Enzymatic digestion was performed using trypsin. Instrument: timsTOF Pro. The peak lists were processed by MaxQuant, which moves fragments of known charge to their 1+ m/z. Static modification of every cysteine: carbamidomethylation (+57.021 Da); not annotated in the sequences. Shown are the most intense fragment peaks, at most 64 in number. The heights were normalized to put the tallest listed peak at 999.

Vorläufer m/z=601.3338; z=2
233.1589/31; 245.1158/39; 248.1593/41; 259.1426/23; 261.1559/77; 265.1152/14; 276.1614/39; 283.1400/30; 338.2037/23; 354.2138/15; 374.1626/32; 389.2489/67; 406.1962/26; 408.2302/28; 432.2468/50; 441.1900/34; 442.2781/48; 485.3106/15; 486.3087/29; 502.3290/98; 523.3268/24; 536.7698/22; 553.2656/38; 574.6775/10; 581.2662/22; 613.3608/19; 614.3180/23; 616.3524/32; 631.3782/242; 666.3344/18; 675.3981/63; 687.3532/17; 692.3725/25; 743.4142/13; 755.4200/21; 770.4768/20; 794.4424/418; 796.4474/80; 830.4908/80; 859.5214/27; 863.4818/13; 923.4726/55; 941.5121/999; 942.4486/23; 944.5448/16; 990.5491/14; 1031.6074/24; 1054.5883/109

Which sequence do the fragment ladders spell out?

The neutral mass is 1200.653 Da for the 2+ precursor at m/z 601.3338.

The y series goes from the C-terminus, and its starting value is water plus a proton (19.018):
y2 276.1614: +257.1436 = a mass that would fit E + K, or R + T
y3 389.2489: +113.0875 = L/I
y4 502.3290: +113.0801 = L/I
y5 631.3782: +129.0492 = E
y6 794.4424: +163.0642 = Y
y7 941.5121: +147.0697 = F
y8 1054.5883: +113.0762 = L/I
Last y -> MH+ (whole peptide): 147.07 = F

The b-ion series, read from the N-terminus, with a start of 1.007 (one proton):
b2 261.1559: +260.1486 = a mass that would fit F + L/I
b3 408.2302: +147.0743 = F

Result: FLFYELL[gap 257.1436], incomplete where a mass is shown. Mass does not tell L from I, so L stands for either.

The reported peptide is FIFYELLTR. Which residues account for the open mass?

257.1436 = TR (calculated 257.149)
Peptide mass: 1200.654 Da (calculated).

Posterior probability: 99%
Explained peaks: y2 = 276.16; y3 = 389.25; y4 = 502.33; y5 = 631.38; y6 = 794.44; y7 = 941.51; y8 = 1054.59; b2 = 261.16; b3 = 408.23; y2-NH3 = 259.14; y4-NH3 = 485.31; y5-H2O = 613.36; YEL internal = 406.20; IFYE internal = 553.27